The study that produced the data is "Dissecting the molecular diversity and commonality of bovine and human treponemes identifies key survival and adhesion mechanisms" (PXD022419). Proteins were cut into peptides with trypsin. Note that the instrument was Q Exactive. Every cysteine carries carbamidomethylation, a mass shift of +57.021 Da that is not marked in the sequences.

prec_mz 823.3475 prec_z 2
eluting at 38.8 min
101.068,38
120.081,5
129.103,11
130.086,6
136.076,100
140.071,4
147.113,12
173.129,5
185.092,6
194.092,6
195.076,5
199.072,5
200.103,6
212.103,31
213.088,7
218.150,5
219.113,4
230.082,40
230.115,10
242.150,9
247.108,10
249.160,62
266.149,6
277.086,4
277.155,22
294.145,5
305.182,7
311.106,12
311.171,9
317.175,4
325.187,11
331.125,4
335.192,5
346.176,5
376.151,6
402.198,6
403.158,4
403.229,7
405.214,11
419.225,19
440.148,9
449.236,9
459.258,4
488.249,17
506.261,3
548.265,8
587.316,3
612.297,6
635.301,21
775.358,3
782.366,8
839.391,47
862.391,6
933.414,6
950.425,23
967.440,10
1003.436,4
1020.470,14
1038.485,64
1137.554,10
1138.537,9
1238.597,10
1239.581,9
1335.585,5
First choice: YM[Oxidation]EWSASYYNTSK
Posterior probability: 99%
Elemental formula: C74H100N16O25S | Calculated monoisotopic mass: 1644.6766 Da | Measured neutral mass: 1644.680 Da
Fragment assignments: 136.076: imm Y, 1020.470: y9, 147.113: y1, 311.106: b2, 129.103: y1-H2O, 247.108: b2-CH4SO, 440.148: b3, 449.236: y4, 612.297: y5, 862.391: y7, 376.151: b3-CH4SO, 130.086: y1-NH3, 335.192: y3, 1335.585: y11, 1003.436: y9-NH3, 403.158: EWS internal, 775.358: y6
Probably co-isolated: YLQTVAQGFSENSAK/2 at m/z 821.91, with 218.150: y2, 277.155: b2, 305.182: y3, 405.214: b3, 419.225: y4, 506.261: b4, 548.265: y5, 635.301: y6, 782.366: y7, 839.391: y8, 1038.485: y10, 1137.554: y11, 1238.597: y12